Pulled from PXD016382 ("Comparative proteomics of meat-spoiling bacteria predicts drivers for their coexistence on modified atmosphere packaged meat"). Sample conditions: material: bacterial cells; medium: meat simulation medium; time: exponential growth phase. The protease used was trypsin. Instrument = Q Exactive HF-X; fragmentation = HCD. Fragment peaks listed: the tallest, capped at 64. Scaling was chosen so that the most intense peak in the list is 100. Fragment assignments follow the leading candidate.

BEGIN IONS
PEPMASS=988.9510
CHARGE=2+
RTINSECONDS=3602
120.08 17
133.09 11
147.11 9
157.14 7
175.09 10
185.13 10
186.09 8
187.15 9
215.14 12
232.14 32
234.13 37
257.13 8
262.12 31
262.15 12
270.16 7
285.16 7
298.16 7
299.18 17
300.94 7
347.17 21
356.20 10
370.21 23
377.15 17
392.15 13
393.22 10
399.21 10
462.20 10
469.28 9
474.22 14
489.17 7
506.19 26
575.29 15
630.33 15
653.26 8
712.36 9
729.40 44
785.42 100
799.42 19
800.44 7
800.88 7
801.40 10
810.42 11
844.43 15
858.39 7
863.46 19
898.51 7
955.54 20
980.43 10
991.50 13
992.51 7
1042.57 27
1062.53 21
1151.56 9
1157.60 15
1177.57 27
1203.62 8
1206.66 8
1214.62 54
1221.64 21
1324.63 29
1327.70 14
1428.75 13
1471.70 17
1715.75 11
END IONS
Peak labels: 147.11 = y1, 474.22 = y4, 630.33 = y5, 729.40 = y6, 844.43 = y7, 991.50 = y8, 1062.53 = y9, 1177.57 = y10, 1324.63 = y11, 1471.70 = y12, 800.88 = y13^2, 858.39 = y14^2, 377.15 = b3, 506.19 = b4, 653.26 = b5, 1715.75 = b14, 489.17 = b4-17, 234.13 = a2, 980.43 = precursor-17^2, 392.15 = internal-FDE, 120.08 = immonium F
Assignment: NFDEFFDAFDVRPDDK (99%)
Modifications: none
Chemical formula: C90H121N21O30
Backbone bonds with an ion: 13 of 15
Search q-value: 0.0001
Precursor neutral mass: 1975.887 Da
Residues the ladder does not order: N1-F2, P13-D14